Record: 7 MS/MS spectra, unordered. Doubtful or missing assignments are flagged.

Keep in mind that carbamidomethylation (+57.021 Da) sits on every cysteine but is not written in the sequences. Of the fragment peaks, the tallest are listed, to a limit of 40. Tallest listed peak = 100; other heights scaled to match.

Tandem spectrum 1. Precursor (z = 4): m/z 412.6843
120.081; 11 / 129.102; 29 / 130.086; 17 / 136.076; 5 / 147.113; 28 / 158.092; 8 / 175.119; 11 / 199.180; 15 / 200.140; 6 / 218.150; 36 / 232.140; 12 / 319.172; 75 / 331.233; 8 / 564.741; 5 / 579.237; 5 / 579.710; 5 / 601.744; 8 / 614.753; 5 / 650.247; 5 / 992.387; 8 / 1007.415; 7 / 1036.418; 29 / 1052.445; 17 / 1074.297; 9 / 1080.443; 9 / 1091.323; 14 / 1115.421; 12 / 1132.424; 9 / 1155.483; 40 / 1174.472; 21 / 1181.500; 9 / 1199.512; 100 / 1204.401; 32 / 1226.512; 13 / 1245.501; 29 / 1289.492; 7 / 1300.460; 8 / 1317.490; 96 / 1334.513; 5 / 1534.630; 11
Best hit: LIQDWFCNSDIAK + a calcium ion in place of two protons (+37.947 Da) (site open) 0.40
Fragment matches: b10 (1317.490) | y2 (218.150) | y1-18 (129.102) | y1 (147.113) | y1-17 (130.086) | a2 (199.180) | b8 (1115.421) | imm F (120.081) | y12 (1534.630) | y3 (331.233) | b10-17 (1300.460) | a10 (1289.492) | y2-18 (200.140)

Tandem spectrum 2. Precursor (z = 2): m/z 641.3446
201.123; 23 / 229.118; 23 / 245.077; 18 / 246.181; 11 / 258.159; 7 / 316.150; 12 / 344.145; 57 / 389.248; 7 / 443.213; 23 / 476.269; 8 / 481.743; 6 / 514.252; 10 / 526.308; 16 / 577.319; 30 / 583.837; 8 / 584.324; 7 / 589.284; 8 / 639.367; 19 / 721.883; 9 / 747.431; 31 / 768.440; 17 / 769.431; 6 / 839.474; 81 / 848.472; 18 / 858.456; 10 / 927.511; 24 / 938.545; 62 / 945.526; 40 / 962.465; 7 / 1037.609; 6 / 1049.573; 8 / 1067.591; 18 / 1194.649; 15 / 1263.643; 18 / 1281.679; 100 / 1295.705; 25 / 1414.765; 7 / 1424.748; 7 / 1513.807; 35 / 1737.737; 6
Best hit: S(fo)EVVAEIHTLR 0.65 or (fo)-SEVVAEIHTLR 0.20
Fragment matches (top candidate): parent (1281.679) | y7 (839.474) | y8 (938.545) | b3 (344.145) | b4 (443.213) | b2 (245.077) | y6 (768.440) | y4 (526.308) | a3 (316.150) | b5 (514.252) | y10^2 (583.837) | y3 (389.248) | y9 (1037.609)

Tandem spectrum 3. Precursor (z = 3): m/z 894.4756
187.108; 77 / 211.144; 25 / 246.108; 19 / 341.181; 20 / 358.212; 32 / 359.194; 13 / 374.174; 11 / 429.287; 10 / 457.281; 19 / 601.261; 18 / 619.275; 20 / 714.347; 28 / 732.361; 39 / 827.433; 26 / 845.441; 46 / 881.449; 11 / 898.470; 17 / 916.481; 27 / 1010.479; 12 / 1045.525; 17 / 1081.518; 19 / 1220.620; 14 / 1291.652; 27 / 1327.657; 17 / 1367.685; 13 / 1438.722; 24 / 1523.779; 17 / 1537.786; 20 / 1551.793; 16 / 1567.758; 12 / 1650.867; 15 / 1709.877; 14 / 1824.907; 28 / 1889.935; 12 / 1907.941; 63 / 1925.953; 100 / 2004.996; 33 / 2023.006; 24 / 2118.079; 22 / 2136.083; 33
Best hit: SGTIMELLAED(-h2o)GKPVSVDTPLFVIAP 0.80
Fragment matches: b19 (1925.953) | y2 (187.108) | b19-18 (1907.941) | b8 (845.441) | b7 (732.361) | b20-18 (2004.996) | b21 (2136.083) | int PLF (358.212) | b7-18 (714.347) | b18 (1824.907) | b9 (916.481) | b8-18 (827.433) | int PL (211.144) | b20 (2023.006) | b21-18 (2118.079) | b4-18 (341.181) | b6 (619.275) | int PLFV (457.281) | b3 (246.108) | b6-18 (601.261) | b13 (1327.657) | b9-18 (898.470) | b15 (1523.779) | b10 (1045.525) | b17 (1709.877) | b4 (359.194) | int IME (374.174)

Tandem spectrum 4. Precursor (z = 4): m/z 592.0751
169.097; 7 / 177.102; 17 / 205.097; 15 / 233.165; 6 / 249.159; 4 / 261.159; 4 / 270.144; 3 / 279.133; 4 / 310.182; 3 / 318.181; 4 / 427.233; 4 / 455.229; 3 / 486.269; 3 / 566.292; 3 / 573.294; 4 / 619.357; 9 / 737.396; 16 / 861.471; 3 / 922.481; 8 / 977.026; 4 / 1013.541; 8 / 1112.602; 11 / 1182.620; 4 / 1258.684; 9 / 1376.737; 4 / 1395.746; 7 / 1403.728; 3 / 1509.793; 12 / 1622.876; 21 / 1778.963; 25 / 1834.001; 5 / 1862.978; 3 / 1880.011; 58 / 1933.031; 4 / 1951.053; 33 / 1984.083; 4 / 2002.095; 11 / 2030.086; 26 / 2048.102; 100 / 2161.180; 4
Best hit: GFLPATGVLNHYRPVAVSPS(fo)VR 0.50 or GFLPATGVLNHYRPVAVS(fo)PSVR 0.35
Fragment matches (top candidate): y19 (2048.102) | b18 (1880.011) | y18 (1951.053) | y19-18 (2030.086) | y16 (1778.963) | b15 (1622.876) | a2 (177.102) | b2 (205.097) | y13 (1509.793) | y11 (1258.684) | int PA (169.097) | y12 (1395.746) | int FL-28 (233.165) | b3 (318.181) | y20 (2161.180) | y18-18 (1933.031) | int FL (261.159) | y5 (573.294) | int PAT (270.144) | b5 (486.269) | b18-17 (1862.978) | y15^2 (861.471)

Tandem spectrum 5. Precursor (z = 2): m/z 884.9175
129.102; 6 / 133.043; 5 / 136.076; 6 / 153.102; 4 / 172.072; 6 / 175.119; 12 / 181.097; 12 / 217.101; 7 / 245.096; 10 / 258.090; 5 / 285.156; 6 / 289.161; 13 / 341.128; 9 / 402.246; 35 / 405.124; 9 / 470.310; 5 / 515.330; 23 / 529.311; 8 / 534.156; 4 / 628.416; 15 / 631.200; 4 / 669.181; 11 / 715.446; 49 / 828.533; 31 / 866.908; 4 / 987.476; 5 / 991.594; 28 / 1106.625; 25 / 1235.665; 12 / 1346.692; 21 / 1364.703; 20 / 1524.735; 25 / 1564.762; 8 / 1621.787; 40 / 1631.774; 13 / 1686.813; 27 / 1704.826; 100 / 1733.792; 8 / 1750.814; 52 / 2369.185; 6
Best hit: M(ox)PCT(fo)EDYLSLILNR 0.90
Fragment matches: y6 (715.446) | y13 (1621.787) | y3 (402.246) | y7 (828.533) | y8 (991.594) | y12 (1524.735) | y9 (1106.625) | y4 (515.330) | y11-18 (1346.692) | y11 (1364.703) | y5 (628.416) | y2 (289.161) | b2-64 (181.097) | y1 (175.119) | y10 (1235.665) | b2 (245.096) | b3-64 (341.128) | b3 (405.124) | a2 (217.101) | imm Y (136.076) | int PC (258.090) | imm C(cam) (133.043) | int PCT(fo)ED (631.200)

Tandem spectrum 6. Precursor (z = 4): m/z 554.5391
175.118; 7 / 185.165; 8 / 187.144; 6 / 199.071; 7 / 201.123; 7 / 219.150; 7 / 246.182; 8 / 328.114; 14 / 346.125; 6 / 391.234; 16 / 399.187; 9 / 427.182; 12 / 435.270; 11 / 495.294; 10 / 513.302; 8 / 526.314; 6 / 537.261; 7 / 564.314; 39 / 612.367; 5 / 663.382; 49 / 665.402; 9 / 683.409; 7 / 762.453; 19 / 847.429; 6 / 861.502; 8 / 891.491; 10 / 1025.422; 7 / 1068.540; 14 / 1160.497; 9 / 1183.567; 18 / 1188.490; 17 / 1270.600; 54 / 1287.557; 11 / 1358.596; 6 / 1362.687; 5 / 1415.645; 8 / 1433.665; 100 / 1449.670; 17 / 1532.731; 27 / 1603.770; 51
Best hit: LGIQTVAVYSDADRDS(fo)LHVK 0.35
Fragment matches: y12 (1433.665) | y11 (1270.600) | y14 (1603.770) | y13 (1532.731) | y10 (1183.567) | y9 (1068.540) | b5-18 (495.294) | b7-18 (665.402) | b5 (513.302) | y12-18 (1415.645) | y2 (246.182) | b7 (683.409) | int TV (201.123) | b6 (612.367)

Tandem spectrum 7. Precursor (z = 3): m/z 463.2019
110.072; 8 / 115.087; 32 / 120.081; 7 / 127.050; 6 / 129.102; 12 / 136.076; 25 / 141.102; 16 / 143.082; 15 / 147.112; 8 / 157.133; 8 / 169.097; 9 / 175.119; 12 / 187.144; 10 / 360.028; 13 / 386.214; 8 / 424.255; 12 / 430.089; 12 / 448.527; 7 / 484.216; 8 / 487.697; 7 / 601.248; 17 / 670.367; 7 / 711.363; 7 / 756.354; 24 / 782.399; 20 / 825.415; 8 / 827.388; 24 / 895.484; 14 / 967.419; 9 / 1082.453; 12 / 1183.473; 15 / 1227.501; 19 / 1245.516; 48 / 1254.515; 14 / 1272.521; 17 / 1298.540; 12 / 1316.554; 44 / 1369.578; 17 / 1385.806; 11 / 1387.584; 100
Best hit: unknown

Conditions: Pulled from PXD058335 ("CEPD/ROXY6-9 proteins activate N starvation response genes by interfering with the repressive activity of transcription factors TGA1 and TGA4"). The specimen is from Arabidopsis thaliana. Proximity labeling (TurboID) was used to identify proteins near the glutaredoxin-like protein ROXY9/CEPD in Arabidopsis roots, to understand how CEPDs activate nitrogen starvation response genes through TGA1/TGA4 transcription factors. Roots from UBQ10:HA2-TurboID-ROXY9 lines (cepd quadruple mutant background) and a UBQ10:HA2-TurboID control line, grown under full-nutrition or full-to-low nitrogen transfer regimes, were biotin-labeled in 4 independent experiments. Proteolysis: trypsin. Instrument: Q Exactive HF. Processing: isotope clusters collapsed and converted to charge 1; other peaks left as measured.